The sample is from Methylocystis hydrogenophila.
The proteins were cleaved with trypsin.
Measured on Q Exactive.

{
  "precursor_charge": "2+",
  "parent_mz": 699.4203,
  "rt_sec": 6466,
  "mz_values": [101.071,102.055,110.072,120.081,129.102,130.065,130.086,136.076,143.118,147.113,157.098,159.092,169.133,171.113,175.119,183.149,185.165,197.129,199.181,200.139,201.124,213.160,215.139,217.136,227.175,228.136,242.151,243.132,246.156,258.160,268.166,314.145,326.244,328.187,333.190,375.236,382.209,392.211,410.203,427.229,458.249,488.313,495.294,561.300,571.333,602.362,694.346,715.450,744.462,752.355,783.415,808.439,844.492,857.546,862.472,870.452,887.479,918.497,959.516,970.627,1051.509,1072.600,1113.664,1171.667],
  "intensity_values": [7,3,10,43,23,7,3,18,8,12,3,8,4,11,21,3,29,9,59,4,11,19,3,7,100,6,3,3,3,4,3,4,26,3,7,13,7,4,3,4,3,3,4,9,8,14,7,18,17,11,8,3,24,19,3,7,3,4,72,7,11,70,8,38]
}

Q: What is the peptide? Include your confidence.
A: LLVLDELNISLR
Est. probability: 0.99

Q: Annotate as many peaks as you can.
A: 175.119 -> y1 +R | 375.236 -> y3 +SL | 602.362 -> y5 +NI | 715.450 -> y6 +L | 844.492 -> y7 +E | 959.516 -> y8 +D | 1072.600 -> y9 +L | 1171.667 -> y10 +V | 227.175 -> b2 +LL | 326.244 -> b3 +V | 199.181 -> a2 | 185.165 -> int. LV-CO | 200.139 -> int. LN-CO | 201.124 -> int. IS | 213.160 -> int. LV | 215.139 -> int. EL-CO | 228.136 -> int. LN | 243.132 -> int. EL | 328.187 -> int. VLD | 102.055 -> E immonium

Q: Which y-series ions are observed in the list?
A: y1, y3, y5, y6, y7, y8, y9 and y10.

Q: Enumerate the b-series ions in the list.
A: b2 and b3.